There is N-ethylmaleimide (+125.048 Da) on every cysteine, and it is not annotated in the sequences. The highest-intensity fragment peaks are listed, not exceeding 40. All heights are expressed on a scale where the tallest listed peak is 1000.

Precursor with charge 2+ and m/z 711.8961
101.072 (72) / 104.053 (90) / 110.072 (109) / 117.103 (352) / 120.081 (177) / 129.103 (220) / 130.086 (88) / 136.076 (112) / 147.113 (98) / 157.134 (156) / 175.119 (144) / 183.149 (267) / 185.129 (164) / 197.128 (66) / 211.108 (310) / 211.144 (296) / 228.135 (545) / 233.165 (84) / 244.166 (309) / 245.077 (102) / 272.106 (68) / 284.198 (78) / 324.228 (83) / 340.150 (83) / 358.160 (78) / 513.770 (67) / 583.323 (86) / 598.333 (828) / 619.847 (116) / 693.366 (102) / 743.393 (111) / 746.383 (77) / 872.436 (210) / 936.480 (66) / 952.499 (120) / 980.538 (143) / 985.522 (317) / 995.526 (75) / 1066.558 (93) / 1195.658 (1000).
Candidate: VQPLLEELEQPK
Probability correct: 99%
Molecular formula: C64H107N15O21
Theoretical neutral mass: 1421.7766 Da
Intensity explained: 63%
Bond coverage: 6 of 11
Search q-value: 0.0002
Source protein: Disco-interacting protein 2 (DIP2, Q9W0S9)
Residues: 892-903
Protein's organism: Drosophila melanogaster
Order not fixed by the main ion series: V1-Q2, P3-L4, E7-Q10
Fragment matches: 101.072 Imm-Q | 129.103 y1-H2O | 130.086 y1-NH3 | 147.113 y1 | 183.149 int. PL-CO | 211.108 b2-NH3 | 211.144 int. PL | 228.135 b2 | 244.166 y2 | 324.228 int. PLL | 598.333 y10 2+ | 743.393 y6 | 872.436 y7 | 985.522 y8 | 1195.658 y10

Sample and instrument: Material from Drosophila melanogaster was analysed. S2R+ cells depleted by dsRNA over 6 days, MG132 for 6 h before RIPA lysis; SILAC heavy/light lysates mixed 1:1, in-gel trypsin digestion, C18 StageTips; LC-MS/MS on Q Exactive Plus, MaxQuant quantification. The sample: strain: S2R+; material: cells; genotype: control knockdown (lacZ dsRNA). Proteins were proteolysed with trypsin. Fragment spectra were generated by HCD and measured on Q Exactive Plus.